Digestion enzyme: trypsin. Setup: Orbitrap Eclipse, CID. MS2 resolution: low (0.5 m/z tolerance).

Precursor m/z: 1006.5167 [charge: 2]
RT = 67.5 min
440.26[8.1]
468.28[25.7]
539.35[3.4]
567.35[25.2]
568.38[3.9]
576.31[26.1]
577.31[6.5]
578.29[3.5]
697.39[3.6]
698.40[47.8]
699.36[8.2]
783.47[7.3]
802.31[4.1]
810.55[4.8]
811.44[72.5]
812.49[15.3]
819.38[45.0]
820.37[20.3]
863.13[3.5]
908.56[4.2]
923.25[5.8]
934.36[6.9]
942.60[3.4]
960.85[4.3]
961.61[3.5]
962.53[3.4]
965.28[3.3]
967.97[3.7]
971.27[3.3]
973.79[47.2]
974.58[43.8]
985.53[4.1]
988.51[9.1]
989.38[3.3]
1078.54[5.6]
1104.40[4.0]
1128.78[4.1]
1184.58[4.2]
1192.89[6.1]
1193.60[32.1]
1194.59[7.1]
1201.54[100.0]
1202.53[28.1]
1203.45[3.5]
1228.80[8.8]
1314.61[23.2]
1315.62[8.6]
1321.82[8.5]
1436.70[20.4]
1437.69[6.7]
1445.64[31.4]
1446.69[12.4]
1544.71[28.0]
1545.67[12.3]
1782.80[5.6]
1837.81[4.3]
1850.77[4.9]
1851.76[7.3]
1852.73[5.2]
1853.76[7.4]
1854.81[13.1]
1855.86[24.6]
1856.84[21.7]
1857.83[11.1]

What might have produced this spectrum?
#1 (+304.21)-YVMLPVADQDQC(+57.02)IR	very strong, 99%

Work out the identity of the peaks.
y10+ 1201.54, b4+ 811.44, b3+ 698.40, y6+ 819.38, b8+ 1193.60, y12+ 1445.64, y10+ M+1 1202.53, y13+ 1544.71, y4+ 576.31, b1+ 468.28, b2+ 567.35, y11+ 1314.61, b10+ 1436.70, y6+ M+1 820.37, b4+ M+1 812.49, y12+ M+1 1446.69, y13+ M+1 1545.67, y11+ M+1 1315.62, b9+ 1321.82, b3+ M+1 699.36, a1+ 440.26, a4+ 783.47, b8+ M+1 1194.59, y7+ 934.36, b10+ M+1 1437.69, y4+ M+1 577.31, b7+ 1078.54, b13+ 1837.81, y10-NH3+ 1184.58, b5+ 908.56, y6-NH3+ 802.31, y9+ 1104.40, b2+ M+1 568.38, a2+ 539.35

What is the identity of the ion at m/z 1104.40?
The peak at m/z 1104.40 is the ion y9+, which here means the last 9 residues (VADQDQCIR), charge 1+.